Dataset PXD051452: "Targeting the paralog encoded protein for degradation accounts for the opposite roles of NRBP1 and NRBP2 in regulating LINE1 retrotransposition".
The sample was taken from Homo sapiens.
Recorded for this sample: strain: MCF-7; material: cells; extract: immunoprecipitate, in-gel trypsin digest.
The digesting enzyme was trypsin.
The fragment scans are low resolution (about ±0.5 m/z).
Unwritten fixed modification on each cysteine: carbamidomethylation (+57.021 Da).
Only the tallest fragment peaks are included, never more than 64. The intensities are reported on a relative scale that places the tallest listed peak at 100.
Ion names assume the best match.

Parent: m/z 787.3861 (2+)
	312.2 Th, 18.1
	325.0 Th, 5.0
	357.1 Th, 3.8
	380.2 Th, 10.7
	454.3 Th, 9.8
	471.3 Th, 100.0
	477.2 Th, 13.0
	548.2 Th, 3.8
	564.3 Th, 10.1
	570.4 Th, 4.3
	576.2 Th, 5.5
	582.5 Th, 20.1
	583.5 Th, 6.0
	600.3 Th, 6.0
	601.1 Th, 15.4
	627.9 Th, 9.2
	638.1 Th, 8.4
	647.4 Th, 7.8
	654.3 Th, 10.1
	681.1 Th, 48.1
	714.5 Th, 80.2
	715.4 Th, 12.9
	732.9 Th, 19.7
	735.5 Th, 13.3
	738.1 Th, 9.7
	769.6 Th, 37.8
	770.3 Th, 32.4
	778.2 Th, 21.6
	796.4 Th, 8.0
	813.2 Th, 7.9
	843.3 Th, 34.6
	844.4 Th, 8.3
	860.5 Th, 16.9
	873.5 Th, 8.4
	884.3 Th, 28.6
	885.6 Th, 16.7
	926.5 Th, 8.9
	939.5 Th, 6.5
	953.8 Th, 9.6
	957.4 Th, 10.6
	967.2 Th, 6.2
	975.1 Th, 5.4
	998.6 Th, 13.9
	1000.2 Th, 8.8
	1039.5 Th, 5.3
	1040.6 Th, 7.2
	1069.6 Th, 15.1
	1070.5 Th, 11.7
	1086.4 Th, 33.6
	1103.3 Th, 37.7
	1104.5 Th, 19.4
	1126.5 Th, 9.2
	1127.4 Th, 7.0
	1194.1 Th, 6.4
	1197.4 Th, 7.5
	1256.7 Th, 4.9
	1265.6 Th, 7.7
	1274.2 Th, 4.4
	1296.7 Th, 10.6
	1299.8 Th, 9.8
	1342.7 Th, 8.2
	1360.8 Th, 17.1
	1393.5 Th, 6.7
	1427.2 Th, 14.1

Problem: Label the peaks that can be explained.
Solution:
357.1: y3-NH3+
454.3: y4-NH3+
471.3: y4+
548.2: a5+
576.2: b5+
600.3: y5+
681.1: y12++
714.5: y6+
715.4: y6+ 13C
778.2: prec-H2O++
796.4: y7-NH3+
843.3: b8-NH3+
844.4: b8-NH3+ 13C
860.5: b8+
884.3: y8+
957.4: b9-NH3+
998.6: y9+
1086.4: b10-NH3+
1103.3: b10+
1126.5: y10+
1127.4: y10+ 13C
1256.7: y11-NH3+
1299.8: b12+
1342.7: y12-H2O+
1360.8: y12+

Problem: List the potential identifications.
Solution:
1) NVSM[+15.9949]QNAVNEPVQK | 99%